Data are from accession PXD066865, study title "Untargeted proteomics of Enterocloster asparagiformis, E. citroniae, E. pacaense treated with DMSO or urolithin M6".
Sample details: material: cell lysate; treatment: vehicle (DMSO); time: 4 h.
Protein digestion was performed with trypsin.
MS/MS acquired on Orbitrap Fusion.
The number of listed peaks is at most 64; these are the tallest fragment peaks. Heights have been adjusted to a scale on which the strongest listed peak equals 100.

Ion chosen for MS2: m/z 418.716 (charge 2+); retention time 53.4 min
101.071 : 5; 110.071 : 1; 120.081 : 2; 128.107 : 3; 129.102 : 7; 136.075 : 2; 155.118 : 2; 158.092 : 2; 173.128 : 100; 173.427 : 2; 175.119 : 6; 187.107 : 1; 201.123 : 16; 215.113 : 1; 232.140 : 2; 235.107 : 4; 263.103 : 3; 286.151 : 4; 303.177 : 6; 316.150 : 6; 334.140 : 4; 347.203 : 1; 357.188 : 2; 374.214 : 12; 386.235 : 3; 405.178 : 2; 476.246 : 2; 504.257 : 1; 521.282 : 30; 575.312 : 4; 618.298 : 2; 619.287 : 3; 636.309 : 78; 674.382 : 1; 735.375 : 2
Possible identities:
1. TVDFAAGR (confidence 99%)
Modified residues: none | Molecular formula: C36H57N11O12 | Theoretical neutral mass: 835.4188 Da | Explained intensity: 89% | Cleavages seen: 7 of 7 | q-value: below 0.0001 | Observed mass: 835.417 Da | Residues whose order the peaks leave open: none
Annotated peaks: imm F = 120.08, y1-17 = 158.09, a2 = 173.13, y1 = 175.12, b2 = 201.12, y2-17 = 215.11, y2 = 232.14, int DF-28 = 235.11, int DF = 263.10, y3-17 = 286.15, y3 = 303.18, b3 = 316.15, int DFA = 334.14, y4-17 = 357.19, y4 = 374.21, int DFAA = 405.18, y5-17 = 504.26, y5 = 521.28, y6-18 = 618.30, y6-17 = 619.29, y6 = 636.31, y7 = 735.38